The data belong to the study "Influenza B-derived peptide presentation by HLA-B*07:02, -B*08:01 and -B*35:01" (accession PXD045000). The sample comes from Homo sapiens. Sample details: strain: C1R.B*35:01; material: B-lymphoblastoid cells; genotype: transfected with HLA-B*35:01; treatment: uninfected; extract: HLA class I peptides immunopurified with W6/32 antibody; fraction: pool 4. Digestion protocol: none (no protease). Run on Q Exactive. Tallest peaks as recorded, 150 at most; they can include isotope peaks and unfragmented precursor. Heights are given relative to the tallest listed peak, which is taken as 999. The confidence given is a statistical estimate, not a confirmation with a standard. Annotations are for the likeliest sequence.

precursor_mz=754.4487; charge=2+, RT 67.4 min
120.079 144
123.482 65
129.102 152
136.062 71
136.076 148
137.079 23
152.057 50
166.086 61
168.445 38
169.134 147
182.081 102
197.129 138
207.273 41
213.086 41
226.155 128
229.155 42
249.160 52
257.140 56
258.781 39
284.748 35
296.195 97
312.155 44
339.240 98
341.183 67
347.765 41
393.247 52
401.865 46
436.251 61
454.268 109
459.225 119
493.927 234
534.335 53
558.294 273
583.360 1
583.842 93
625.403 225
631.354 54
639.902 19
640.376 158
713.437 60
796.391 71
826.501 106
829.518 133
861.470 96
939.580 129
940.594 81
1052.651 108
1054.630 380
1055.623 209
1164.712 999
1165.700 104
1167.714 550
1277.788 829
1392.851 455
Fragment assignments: 229.155 [y2], 713.437 [y6], 1054.630 [y9], 1167.714 [y10], 1392.851 [y12], 213.086 [b2], 341.183 [b3], 454.268 [b4], 1165.700 [b10], 640.376 [b11(2+)], 1277.788 [y11-H2O], 226.155 [PK internal], 339.240 [PKI internal]
Top candidate: DPKIDLIRTLNIP
Match confidence: almost certain, 99%
Also possible: -
Modified residues: none
Monoisotopic mass: 1506.8770 Da
Error: +3.9 ppm
Intensity explained: 39%
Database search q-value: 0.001
From protein: Lysosome membrane protein 2 (SCARB2, Q14108)
Location: 127-139
Residues the ladder does not order: D5-I7, R8-L10, I12-P13